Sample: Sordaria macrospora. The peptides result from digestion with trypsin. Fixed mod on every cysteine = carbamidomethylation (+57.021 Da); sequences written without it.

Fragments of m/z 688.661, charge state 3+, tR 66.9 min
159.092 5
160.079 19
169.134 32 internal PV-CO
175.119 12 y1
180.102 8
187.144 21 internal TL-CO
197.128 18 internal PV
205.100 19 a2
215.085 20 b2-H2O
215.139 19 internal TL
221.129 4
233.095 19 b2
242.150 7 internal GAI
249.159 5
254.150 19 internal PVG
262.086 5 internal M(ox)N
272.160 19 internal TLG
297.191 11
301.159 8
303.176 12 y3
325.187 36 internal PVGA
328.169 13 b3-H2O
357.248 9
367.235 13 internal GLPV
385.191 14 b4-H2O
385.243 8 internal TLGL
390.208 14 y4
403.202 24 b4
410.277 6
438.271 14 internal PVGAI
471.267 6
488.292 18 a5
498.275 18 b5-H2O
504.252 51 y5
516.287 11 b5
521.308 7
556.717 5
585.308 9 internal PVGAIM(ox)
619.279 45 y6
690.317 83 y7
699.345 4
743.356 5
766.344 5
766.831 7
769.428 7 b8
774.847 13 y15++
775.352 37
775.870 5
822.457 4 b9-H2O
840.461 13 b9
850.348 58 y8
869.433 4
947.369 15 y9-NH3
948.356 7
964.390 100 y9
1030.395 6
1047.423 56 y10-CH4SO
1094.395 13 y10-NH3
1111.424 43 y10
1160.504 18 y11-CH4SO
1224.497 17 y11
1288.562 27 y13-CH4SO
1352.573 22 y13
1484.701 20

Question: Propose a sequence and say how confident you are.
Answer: MTLGLPVGAIM(ox)NCADNSGAR
Assignment confidence: 99%